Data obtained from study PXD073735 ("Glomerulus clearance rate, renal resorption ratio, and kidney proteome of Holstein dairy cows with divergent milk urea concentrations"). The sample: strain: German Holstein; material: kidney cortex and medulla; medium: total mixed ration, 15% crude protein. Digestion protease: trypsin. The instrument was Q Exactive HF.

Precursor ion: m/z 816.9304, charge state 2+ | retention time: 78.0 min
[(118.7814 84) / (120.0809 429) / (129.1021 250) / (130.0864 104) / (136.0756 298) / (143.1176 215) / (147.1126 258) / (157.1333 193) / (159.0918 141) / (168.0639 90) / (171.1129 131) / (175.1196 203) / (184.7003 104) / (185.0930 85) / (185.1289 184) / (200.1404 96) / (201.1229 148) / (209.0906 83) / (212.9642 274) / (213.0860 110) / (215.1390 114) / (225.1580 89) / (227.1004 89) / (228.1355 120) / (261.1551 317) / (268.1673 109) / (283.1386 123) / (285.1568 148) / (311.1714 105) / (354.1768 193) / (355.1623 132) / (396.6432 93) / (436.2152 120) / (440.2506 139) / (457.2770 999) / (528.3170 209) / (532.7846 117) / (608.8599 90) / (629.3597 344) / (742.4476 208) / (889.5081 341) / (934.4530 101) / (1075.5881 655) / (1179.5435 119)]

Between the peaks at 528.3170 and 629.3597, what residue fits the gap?
The step is 101.0427; threonine (T) has residue mass 101.0477 and matches it.

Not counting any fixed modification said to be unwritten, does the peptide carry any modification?
Yes, report propionamide on C4.

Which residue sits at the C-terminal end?
K = lysine.

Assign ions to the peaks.
120.0809,immonium F
129.1021,y1-H2O
130.0864,y1-NH3
143.1176,a2
147.1126,y1
159.0918,immonium W
171.1129,b2
200.1404,internal-LN-CO
215.1390,internal-IT
228.1355,internal-LN
261.1551,y2
268.1673,internal-APV
285.1568,b3
311.1714,internal-PVN
440.2506,y4-NH3
457.2770,y4
528.3170,y5
629.3597,y6
742.4476,y7
889.5081,y8
1075.5881,y9

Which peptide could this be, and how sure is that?
GLNC[+71.0371]VWFITAPVNK - 99%

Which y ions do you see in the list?
y1, y2, y4, y5, y6, y7, y8 and y9.

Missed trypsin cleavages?
Missed cleavages: none.